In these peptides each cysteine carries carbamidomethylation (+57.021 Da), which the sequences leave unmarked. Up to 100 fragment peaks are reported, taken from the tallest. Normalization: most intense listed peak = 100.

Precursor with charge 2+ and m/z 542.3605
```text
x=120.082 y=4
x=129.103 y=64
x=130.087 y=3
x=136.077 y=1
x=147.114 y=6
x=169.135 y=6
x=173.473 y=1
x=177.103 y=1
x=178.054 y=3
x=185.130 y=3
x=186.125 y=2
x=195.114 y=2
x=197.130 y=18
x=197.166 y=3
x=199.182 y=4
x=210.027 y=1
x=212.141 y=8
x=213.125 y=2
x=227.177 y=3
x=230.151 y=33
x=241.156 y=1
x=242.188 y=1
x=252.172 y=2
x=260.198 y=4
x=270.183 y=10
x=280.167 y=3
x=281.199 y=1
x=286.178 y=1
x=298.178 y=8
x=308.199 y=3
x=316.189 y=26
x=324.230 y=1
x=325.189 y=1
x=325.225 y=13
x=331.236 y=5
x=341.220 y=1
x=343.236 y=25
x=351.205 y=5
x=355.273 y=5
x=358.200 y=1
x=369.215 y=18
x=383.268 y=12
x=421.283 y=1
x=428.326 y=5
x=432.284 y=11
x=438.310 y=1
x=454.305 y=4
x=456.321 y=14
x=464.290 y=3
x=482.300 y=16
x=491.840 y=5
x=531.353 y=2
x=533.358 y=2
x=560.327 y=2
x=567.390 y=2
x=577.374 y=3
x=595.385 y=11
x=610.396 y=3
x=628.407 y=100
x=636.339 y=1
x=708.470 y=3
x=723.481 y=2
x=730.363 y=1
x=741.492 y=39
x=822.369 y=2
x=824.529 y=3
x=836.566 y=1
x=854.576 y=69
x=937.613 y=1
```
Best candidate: TKLIPVTAIK [99%]
Theoretical neutral mass: 1082.7063 Da
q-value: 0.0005
Protein: 3-oxoacyl-(Acyl-carrier-protein) synthase, KASII (KsCSTR_20960, A0A6G7GPN6)
Residues: 326-335
Measured neutral mass: 1082.706 Da
Labelled peaks:
628.41 y6
854.58 y8
129.10 y1-H2O
741.49 y7
230.15 b2
343.24 b3
369.22 internal PVTA
197.13 internal PV
482.30 internal PVTAI
456.32 b4
325.23 b3-H2O
432.28 y4
212.14 b2-H2O
298.18 internal PVT
147.11 y1
169.14 internal PV-CO
355.27 internal KLI
491.84 y9++
428.33 a4
331.24 y3
199.18 internal LI-CO
260.20 y2
824.53 b8
185.13 internal AI
130.09 y1-NH3
227.18 internal LI
610.40 y6-H2O
280.17 internal PVT-H2O
213.13 b2-NH3
531.35 y5
723.48 y7-H2O
533.36 precursor-H2O++
324.23 internal LIP
438.31 b4-H2O
836.57 y8-H2O
937.61 b9
286.18 internal TAI
242.19 y2-H2O

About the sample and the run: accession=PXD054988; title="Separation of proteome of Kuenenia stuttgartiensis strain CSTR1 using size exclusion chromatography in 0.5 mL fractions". Sample origin: Candidatus Kuenenia stuttgartensis. Sample conditions: run type: fraction series; strain: CSTR1; material: cell extract; extract: size exclusion fraction F17 (0.5 mL); fraction: F17. Protease: trypsin. Fragmentation: HCD; instrument: Orbitrap Fusion.